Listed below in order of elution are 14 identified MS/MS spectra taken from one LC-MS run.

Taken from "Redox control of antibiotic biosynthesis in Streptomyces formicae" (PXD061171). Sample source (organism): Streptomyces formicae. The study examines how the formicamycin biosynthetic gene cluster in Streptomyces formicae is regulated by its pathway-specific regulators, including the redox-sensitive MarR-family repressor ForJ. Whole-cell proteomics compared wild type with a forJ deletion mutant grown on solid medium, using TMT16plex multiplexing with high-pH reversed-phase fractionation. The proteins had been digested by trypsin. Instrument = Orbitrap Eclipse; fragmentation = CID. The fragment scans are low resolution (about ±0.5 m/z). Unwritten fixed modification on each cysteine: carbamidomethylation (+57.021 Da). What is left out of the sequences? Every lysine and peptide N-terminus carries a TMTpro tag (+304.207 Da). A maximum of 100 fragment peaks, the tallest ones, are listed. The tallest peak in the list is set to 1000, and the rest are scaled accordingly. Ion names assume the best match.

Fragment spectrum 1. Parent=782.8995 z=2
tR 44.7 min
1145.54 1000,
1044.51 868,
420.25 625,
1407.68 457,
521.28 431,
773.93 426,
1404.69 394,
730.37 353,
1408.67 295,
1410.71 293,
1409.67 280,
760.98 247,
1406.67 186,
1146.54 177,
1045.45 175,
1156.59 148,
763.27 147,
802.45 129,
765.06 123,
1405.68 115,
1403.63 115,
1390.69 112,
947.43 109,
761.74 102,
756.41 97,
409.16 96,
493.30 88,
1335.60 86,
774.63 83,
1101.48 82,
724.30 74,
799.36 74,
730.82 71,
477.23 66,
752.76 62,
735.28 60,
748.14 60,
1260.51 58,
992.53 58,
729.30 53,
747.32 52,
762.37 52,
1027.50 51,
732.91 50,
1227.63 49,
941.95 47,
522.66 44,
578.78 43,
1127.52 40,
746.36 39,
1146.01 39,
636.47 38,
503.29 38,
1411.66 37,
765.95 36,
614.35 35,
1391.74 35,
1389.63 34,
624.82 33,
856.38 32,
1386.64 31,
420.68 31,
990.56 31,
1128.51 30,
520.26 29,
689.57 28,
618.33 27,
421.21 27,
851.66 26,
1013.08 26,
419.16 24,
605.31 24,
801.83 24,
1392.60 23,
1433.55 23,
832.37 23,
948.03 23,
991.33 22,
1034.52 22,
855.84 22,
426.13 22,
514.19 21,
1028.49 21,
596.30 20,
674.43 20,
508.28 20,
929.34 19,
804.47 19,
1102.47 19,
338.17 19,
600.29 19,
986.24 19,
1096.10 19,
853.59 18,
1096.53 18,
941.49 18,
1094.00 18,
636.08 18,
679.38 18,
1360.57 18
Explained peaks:
mz,ion
338.17,y2 +YR
409.16,y3 +A
763.27,y6 +PQE
947.43,y8 +PS
1044.51,y9 +P
1145.54,y10 +T
420.25,b1 +D
521.28,b2 +T
618.33,b3 +P
802.45,b5 +PS
1156.59,b8 +PQE
1227.63,b9 +A
1390.69,b10 +Y
520.26,y4-H2O
746.36,y6-NH3
832.37,y7-H2O
1127.52,y10-H2O
503.29,b2-H2O
600.29,b3-H2O
493.30,a2
773.93,precursor-H2O^2
1045.45,y9 isotope
1391.74,b10 isotope
Match: DTPPSPQEAYR
Chance of being right: 0.99

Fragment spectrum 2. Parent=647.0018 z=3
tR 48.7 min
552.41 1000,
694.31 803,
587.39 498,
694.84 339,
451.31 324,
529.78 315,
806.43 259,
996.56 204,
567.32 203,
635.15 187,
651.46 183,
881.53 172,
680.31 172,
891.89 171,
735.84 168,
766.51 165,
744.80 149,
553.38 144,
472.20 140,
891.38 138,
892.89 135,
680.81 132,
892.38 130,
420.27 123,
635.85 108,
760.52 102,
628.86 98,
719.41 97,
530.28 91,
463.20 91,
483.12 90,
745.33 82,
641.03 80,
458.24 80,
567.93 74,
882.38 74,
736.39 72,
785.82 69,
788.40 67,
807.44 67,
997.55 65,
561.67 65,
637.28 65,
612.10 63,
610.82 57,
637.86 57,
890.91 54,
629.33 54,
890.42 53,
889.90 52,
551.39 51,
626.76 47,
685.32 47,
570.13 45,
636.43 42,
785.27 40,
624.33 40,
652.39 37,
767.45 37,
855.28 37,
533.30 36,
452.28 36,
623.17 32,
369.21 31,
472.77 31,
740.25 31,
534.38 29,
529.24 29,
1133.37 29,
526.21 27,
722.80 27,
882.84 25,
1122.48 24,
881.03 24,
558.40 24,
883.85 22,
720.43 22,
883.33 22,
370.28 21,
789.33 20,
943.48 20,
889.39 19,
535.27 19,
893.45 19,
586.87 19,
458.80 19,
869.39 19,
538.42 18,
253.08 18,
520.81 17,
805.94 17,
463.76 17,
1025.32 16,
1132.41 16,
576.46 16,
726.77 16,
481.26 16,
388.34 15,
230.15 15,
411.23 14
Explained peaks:
mz,ion
451.31,y1 +K
552.41,y2 +T
651.46,y3 +V
766.51,y4 +D
881.53,y5 +D
996.56,y6 +D
567.32,y7^2 +H
610.82,y8^2 +S
760.52,y11^2 +IDA
420.27,b1 +D
533.30,b2 +I
719.41,b4 +DA
806.43,b5 +S
943.48,b6 +H
472.20,b6^2
529.78,b7^2 +D
587.39,b8^2 +D
694.31,b10^2 +DV
744.80,b11^2 +T
788.40,b5-H2O
635.85,b9-H2O^2
735.84,b11-H2O^2
641.03,precursor-H2O^3
452.28,y1 isotope
553.38,y2 isotope
652.39,y3 isotope
720.43,b4 isotope
767.45,y4 isotope
789.33,b5-H2O isotope
807.44,b5 isotope
882.38,y5 isotope
997.55,y6 isotope
Match: DIDASHDDDVTK
Chance of being right: 0.99

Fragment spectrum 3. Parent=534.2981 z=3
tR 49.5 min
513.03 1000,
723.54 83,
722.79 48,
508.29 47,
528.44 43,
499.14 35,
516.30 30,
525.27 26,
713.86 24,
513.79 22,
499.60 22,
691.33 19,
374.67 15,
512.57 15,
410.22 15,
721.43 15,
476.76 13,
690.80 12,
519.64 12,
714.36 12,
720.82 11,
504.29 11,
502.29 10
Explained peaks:
mz,ion
513.03,b6^2
713.86,b10^2
723.54,y6-NH3
528.44,precursor-H2O^3
Match: TRGEIYVM(ox)GVR
Chance of being right: 0.85

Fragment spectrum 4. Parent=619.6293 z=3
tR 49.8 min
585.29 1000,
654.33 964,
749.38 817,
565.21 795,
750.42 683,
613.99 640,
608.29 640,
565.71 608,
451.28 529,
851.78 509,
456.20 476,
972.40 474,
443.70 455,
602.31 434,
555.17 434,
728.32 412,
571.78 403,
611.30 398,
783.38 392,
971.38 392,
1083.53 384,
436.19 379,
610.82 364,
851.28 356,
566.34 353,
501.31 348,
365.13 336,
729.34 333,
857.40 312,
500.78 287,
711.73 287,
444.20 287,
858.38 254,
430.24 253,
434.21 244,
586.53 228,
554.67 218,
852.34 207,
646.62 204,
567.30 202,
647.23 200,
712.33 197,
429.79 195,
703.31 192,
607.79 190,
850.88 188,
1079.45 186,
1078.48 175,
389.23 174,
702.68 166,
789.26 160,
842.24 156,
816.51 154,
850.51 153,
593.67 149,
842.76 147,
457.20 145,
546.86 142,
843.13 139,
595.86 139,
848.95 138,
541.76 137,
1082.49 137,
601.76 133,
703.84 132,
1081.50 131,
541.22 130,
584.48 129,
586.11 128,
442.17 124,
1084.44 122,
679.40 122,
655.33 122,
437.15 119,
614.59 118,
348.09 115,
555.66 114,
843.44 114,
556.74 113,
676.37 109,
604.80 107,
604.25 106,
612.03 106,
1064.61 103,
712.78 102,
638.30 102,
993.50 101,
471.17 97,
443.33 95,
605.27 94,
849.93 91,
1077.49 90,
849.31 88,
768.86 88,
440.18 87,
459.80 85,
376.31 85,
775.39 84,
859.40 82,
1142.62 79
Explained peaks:
mz,ion
436.19,y4
565.21,y5 +E
728.32,y6 +Y
365.13,y6^2
857.40,y7 +E
971.38,y8 +N
555.17,y9^2 +H
712.33,y12^2 +LSD
434.21,b1 +E
749.38,b4 +LSD
443.70,b5^2 +H
500.78,b6^2 +N
565.71,b7^2 +E
613.99,precursor-H2O^3
437.15,y4 isotope
Match: ELSDHNEYEGGFR
Chance of being right: 0.99

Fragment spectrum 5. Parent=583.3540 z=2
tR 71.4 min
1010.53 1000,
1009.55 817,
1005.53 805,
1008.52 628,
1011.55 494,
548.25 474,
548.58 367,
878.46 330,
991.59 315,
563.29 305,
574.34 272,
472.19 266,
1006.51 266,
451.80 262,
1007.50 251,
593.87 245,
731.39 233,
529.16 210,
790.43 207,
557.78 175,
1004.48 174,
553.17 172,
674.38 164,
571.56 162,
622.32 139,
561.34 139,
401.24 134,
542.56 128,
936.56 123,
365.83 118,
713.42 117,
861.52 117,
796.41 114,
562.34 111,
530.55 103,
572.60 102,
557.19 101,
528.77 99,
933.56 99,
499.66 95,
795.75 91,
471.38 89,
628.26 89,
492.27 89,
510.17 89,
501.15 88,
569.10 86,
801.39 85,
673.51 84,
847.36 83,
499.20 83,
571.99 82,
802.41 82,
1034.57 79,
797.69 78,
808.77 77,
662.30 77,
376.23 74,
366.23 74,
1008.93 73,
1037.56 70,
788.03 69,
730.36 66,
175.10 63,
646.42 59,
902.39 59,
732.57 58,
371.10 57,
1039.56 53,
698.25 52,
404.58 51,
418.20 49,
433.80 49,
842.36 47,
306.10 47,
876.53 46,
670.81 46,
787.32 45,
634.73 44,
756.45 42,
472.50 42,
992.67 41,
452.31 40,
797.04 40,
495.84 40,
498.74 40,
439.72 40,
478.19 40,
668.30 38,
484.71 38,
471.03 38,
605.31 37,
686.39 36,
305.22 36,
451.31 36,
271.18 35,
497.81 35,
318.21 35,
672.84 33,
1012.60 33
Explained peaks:
mz,ion
175.10,y1 +R
492.27,y4 +GFL
605.31,y5 +L
790.43,y7 +GQ
376.23,b1 +A
561.34,b3 +GQ
674.38,b4 +L
731.39,b5 +G
878.46,b6 +F
991.59,b7 +L
271.18,y2-NH3
418.20,y3-NH3
713.42,b5-H2O
861.52,b6-NH3
646.42,a4
574.34,precursor-H2O^2
732.57,b5 isotope
992.67,b7 isotope
Match: AGQLGFLR
Chance of being right: 0.90

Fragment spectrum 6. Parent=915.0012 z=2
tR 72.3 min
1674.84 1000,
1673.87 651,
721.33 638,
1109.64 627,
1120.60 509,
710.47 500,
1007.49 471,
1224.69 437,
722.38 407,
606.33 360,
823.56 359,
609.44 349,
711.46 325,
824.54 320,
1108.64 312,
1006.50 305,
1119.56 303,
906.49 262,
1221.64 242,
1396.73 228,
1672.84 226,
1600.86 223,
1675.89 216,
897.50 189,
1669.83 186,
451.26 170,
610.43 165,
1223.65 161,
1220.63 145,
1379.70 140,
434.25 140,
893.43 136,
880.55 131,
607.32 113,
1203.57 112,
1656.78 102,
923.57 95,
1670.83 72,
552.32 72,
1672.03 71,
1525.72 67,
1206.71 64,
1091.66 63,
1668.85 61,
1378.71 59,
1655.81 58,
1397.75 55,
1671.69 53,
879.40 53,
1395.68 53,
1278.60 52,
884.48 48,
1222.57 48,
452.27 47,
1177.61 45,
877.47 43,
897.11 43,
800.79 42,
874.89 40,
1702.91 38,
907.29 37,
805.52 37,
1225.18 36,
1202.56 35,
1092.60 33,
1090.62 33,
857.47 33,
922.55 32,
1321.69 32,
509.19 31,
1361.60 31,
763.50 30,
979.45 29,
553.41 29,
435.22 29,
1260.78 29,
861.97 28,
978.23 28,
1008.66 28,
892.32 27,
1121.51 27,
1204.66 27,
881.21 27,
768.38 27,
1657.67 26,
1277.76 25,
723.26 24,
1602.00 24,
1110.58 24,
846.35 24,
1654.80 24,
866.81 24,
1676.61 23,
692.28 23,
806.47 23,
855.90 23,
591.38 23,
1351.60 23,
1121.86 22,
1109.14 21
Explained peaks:
mz,ion
451.26,y1 +K
552.32,y2 +T
609.44,y3 +G
710.47,y4 +T
823.56,y5 +I
922.55,y6 +V
1108.64,y7 +W
1223.65,y8 +D
1395.68,y10 +GD
434.25,b1 +E
606.33,b3 +GD
721.33,b4 +D
1006.50,b6 +WV
1119.56,b7 +I
1220.63,b8 +T
1277.76,b9 +G
591.38,y3-H2O
805.52,y5-H2O
1090.62,y7-H2O
1206.71,y8-NH3
1321.69,y9-NH3
1202.56,b8-H2O
1203.57,b8-NH3
879.40,a5
435.22,b1 isotope
452.27,y1 isotope
553.41,y2 isotope
607.32,b3 isotope
610.43,y3 isotope
1204.66,b8-NH3 isotope
Match: EGDDWVITGTK
Chance of being right: 0.99

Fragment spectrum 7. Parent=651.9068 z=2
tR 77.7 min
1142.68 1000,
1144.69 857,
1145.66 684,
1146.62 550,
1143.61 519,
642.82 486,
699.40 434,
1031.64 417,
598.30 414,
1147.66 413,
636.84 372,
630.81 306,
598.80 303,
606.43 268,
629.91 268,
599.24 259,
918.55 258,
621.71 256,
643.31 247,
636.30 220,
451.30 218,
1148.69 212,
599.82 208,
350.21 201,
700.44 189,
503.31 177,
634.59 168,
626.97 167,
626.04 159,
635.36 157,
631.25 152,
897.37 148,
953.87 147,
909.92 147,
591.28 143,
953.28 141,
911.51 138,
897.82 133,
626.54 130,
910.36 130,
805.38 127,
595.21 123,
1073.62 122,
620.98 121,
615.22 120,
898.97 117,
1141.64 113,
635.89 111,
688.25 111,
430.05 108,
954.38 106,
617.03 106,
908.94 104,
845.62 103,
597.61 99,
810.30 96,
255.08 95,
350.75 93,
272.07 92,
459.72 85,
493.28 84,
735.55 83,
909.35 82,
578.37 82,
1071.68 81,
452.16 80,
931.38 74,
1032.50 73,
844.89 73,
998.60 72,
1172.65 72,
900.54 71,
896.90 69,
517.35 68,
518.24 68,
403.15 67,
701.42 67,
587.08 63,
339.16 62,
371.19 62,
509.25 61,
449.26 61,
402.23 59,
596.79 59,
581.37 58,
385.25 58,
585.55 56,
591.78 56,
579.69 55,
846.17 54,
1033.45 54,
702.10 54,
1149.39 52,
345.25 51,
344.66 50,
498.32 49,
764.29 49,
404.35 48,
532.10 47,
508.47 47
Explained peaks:
mz,ion
272.07,y2 +PR
385.25,y3 +L
498.32,y4 +L
626.54,y5 +Q
911.51,y8 +TIA
493.28,b2 +ST
606.43,b3 +I
805.38,b5 +AQ
918.55,b6 +L
1031.64,b7 +L
255.08,y2-NH3
900.54,b6-H2O
578.37,a3
642.82,precursor-H2O^2
1032.50,b7 isotope
Match: STIAQLLPR
Chance of being right: 0.90

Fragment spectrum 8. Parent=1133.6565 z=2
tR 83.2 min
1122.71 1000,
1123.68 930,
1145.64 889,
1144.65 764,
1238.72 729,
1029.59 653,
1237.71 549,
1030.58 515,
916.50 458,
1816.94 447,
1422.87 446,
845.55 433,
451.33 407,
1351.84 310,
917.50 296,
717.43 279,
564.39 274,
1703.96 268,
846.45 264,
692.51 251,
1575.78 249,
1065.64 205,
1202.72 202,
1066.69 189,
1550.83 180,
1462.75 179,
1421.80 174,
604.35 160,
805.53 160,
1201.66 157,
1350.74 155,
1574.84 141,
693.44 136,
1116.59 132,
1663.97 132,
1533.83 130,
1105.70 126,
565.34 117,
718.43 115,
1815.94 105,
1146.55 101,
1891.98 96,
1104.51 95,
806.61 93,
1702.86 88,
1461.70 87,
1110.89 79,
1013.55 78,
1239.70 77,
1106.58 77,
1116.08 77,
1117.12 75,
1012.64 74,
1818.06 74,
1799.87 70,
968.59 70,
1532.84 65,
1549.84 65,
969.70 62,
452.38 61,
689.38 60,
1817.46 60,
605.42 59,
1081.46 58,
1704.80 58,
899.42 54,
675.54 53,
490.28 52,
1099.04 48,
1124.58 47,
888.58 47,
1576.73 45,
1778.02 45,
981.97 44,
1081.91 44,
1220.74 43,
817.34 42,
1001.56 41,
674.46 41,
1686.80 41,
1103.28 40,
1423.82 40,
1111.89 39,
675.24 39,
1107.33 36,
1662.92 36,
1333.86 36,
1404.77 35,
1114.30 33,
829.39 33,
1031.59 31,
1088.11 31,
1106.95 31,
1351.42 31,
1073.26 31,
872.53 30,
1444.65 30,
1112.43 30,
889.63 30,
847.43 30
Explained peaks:
mz,ion
451.33,y1 +K
564.39,y2 +I
692.51,y3 +Q
805.53,y4 +L
968.59,y5 +Y
1065.64,y6 +P
1122.71,y7 +G
1237.71,y8 +D
1350.74,y9 +I
1421.80,y10 +A
1549.84,y11 +Q
1662.92,y12 +L
490.28,b2 +AN
604.35,b3 +N
717.43,b4 +L
845.55,b5 +Q
916.50,b6 +A
1029.59,b7 +I
1144.65,b8 +D
1201.66,b9 +G
1461.70,b11 +PY
1574.84,b12 +L
1702.86,b13 +Q
1815.94,b14 +I
674.46,y3-H2O
1105.70,y7-NH3
1220.74,y8-NH3
1333.86,y9-NH3
1404.77,y10-NH3
1532.84,y11-NH3
899.42,b6-NH3
1012.64,b7-NH3
1444.65,b11-NH3
689.38,a4
888.58,a6
1001.56,a7
1116.59,a8
452.38,y1 isotope
565.34,y2 isotope
605.42,b3 isotope
693.44,y3 isotope
718.43,b4 isotope
806.61,y4 isotope
846.45,b5 isotope
917.50,b6 isotope
1030.58,b7 isotope
1106.58,y7-NH3 isotope
Match: ANNLQAIDGPYLQIK
Chance of being right: 0.99

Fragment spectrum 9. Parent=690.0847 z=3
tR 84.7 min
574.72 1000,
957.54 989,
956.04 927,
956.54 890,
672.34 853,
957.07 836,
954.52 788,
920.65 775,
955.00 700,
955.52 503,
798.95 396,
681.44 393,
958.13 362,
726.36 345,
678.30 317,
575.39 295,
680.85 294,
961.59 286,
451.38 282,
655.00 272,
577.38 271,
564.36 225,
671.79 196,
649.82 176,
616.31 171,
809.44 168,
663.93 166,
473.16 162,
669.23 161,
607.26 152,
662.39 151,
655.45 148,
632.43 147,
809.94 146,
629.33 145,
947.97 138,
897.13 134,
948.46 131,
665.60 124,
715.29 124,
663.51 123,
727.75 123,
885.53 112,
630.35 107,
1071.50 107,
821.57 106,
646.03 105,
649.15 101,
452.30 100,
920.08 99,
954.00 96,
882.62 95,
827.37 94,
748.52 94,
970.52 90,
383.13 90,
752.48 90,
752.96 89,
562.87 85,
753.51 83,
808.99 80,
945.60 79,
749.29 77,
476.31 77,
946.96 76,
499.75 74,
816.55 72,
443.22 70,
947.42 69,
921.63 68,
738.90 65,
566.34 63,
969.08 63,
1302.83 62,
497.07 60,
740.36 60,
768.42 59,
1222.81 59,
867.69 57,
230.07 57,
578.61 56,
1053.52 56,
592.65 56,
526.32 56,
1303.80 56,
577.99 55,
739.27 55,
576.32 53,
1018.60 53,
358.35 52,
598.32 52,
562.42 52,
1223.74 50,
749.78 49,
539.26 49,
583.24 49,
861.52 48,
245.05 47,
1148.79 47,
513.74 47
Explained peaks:
mz,ion
451.38,y1 +K
564.36,y2 +L
821.57,y5 +GSL
1302.83,y10
808.99,y13^2 +TGR
752.96,b12^2
809.94,b13^2 +L
748.52,b4-H2O
574.72,b8^2 or y8^2
920.65,y6 or b6
1303.80,y10 isotope
Match: FTGRPGLDVGSLLK
Chance of being right: 0.90

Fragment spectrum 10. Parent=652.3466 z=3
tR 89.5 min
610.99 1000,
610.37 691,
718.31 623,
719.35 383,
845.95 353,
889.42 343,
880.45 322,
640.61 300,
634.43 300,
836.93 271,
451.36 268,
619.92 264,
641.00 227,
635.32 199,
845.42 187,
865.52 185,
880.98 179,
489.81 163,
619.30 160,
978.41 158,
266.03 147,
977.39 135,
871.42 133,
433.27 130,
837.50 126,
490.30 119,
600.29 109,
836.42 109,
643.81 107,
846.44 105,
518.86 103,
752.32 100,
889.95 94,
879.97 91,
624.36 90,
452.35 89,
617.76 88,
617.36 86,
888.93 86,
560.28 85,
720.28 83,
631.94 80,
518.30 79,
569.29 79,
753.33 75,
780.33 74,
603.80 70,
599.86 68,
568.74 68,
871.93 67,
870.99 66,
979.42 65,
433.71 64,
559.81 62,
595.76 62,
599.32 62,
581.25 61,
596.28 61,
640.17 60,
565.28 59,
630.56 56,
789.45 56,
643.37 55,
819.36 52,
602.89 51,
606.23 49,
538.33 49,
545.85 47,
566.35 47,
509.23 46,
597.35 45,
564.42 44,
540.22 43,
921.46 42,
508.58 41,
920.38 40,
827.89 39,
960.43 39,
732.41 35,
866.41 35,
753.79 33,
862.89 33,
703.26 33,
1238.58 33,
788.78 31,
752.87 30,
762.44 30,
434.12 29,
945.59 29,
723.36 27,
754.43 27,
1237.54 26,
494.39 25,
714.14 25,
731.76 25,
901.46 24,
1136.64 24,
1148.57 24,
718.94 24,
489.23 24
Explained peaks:
mz,ion
266.03,y2 +SC
718.31,y7
819.36,y8 +T
920.38,y9 +T
977.39,y10 +G
624.36,b3 +AFT
752.32,b4 +Q
865.52,b5 +I
433.27,b5^2
1136.64,b8 +LGT
619.30,b9^2 +T
845.95,b14^2
889.42,b15^2 +S
610.37,b9-H2O^2
836.42,b14-H2O^2
879.97,b15-H2O^2
837.50,a5
866.41,b5 isotope
Match: AFTQILGTTPGANLSC
Chance of being right: 0.90

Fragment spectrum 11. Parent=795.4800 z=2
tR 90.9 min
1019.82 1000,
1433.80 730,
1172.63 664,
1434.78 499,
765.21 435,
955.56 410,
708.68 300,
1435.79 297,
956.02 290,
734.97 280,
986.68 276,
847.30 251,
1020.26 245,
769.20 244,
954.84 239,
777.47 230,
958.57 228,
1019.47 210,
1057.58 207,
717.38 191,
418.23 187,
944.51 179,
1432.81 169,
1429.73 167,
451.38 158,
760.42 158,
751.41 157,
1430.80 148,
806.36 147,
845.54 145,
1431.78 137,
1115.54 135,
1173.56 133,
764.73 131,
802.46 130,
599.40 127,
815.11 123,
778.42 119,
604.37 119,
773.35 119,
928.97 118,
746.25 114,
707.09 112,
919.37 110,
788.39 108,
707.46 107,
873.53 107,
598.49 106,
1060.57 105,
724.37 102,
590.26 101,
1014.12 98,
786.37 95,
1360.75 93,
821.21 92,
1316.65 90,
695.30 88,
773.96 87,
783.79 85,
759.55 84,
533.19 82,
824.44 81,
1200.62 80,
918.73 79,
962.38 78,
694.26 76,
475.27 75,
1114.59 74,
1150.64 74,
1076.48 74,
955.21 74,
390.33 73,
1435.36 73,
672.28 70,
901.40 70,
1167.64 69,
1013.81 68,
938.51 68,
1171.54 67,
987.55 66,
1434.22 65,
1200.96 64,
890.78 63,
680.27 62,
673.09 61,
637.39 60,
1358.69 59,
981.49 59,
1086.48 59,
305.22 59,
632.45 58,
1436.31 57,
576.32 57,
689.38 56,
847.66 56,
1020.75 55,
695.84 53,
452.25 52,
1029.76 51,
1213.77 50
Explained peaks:
mz,ion
533.19,y5
632.45,y6 +V
802.46,y8 +GL
873.53,y9 +A
986.68,y10 +L
1115.54,y11 +E
1172.63,y12 +G
418.23,b1 +I
475.27,b2 +G
604.37,b3 +E
717.38,b4 +L
788.39,b5 +A
845.54,b6 +G
958.57,b7 +L
1057.58,b8 +V
1114.59,b9 +G
1213.77,b10 +V
390.33,a1
576.32,a3
689.38,a4
760.42,a5
786.37,precursor-H2O^2
987.55,y10 isotope
1173.56,y12 isotope
Match: IGELAGLVGVTTR
Chance of being right: 0.99

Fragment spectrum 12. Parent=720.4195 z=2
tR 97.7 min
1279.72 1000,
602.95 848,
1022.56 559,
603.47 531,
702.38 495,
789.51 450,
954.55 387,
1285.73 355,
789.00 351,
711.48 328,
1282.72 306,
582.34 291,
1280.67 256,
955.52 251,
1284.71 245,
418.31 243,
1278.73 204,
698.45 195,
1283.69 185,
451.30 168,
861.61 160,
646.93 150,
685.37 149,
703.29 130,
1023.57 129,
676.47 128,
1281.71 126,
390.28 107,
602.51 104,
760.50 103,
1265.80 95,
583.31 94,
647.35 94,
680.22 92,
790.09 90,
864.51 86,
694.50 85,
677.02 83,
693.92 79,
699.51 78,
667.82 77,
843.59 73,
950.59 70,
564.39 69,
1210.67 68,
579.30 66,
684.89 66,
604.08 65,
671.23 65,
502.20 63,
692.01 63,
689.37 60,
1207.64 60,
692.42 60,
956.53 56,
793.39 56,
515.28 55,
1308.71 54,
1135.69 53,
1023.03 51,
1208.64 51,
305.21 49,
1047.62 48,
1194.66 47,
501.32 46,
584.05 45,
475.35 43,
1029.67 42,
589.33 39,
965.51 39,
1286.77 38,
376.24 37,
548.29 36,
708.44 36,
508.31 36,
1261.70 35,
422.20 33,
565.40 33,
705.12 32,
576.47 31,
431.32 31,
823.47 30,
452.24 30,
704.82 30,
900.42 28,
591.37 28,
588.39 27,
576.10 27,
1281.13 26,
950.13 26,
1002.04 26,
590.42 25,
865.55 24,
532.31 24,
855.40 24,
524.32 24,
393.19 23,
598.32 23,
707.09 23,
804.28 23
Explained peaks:
mz,ion
393.19,y3 +FAR
579.30,y4 +W
680.22,y5 +T
793.39,y6 +L
864.51,y7 +A
965.51,y8 +T
1022.56,y9 +G
418.31,b1 +I
475.35,b2 +G
576.47,b3 +T
647.35,b4 +A
760.50,b5 +L
861.61,b6 +T
1047.62,b7 +W
1194.66,b8 +F
1265.80,b9 +A
376.24,y3-NH3
843.59,b6-H2O
1029.67,b7-H2O
390.28,a1
548.29,a3
711.48,precursor-H2O^2
865.55,y7 isotope
Match: IGTALTWFAR
Chance of being right: 0.90

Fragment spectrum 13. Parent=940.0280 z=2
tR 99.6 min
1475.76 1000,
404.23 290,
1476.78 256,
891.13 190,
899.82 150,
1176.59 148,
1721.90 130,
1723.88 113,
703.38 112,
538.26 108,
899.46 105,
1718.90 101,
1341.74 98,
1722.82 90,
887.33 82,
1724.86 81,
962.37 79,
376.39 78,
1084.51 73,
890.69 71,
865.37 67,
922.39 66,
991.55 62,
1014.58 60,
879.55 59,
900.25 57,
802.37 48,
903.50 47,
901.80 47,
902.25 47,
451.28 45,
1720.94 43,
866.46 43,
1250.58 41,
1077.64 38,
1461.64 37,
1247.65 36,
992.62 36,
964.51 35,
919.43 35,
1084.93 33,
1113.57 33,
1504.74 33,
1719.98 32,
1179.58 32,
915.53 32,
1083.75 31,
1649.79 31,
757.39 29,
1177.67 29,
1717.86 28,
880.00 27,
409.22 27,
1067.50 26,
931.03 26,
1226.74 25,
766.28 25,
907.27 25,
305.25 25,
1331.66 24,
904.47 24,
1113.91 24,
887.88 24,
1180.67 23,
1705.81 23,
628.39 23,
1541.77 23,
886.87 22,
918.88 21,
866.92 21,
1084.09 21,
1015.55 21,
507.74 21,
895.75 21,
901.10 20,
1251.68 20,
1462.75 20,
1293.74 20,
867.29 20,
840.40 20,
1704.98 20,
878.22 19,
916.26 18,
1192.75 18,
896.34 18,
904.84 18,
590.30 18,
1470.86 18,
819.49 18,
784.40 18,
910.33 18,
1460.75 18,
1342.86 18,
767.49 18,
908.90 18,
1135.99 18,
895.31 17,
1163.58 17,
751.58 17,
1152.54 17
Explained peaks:
mz,ion
409.22,y3 +AYR
538.26,y4 +E
766.28,y6 +LD
865.37,y7 +V
964.51,y8 +V
1077.64,y9 +L
1176.59,y10 +V
1475.76,y13 +PSD
404.23,b1 +V
703.38,b4 +PSD
802.37,b5 +V
915.53,b6 +L
1014.58,b7 +V
1113.57,b8 +V
1226.74,b9 +L
1341.74,b10 +D
1541.77,b12 +EA
784.40,b5-H2O
376.39,a1
931.03,precursor-H2O^2
866.46,y7 isotope
1015.55,b7 isotope
1177.67,y10 isotope
1342.86,b10 isotope
1476.78,y13 isotope
Match: VPSDVLVVLDEAYR
Chance of being right: 0.99

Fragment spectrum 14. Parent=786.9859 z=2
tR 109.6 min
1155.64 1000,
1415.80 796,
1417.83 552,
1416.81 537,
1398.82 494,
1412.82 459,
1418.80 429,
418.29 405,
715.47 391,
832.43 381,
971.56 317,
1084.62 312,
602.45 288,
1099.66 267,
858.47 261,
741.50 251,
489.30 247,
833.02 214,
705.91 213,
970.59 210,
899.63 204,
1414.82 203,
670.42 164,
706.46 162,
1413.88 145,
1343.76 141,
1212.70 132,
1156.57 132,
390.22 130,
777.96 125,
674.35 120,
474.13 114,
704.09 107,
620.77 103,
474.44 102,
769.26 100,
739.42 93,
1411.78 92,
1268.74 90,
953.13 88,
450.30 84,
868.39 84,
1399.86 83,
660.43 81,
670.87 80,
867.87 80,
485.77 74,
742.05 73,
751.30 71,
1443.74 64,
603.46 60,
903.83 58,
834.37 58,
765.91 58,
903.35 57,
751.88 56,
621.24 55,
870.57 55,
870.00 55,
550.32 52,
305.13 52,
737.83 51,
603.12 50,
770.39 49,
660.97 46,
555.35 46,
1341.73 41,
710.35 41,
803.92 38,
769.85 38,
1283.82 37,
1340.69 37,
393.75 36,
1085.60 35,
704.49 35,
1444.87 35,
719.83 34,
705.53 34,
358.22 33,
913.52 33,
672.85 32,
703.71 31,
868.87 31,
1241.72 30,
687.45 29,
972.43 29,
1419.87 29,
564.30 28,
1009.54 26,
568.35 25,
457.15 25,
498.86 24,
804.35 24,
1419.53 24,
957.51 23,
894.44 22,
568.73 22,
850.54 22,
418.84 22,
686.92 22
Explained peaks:
mz,ion
474.13,y4
674.35,y6 +AE
858.47,y8 +AL
971.56,y9 +L
1084.62,y10 +L
1155.64,y11 +A
418.29,b1 +I
489.30,b2 +A
602.45,b3 +L
715.47,b4 +L
899.63,b6 +AL
970.59,b7 +A
1099.66,b8 +E
1212.70,b9 +L
1283.82,b10 +A
1398.82,b11 +D
457.15,y4-NH3
390.22,a1
687.45,a4
777.96,precursor-H2O^2
972.43,y9 isotope
1085.60,y10 isotope
1156.57,y11 isotope
1399.86,b11 isotope
Match: IALLALAELADR
Chance of being right: 0.99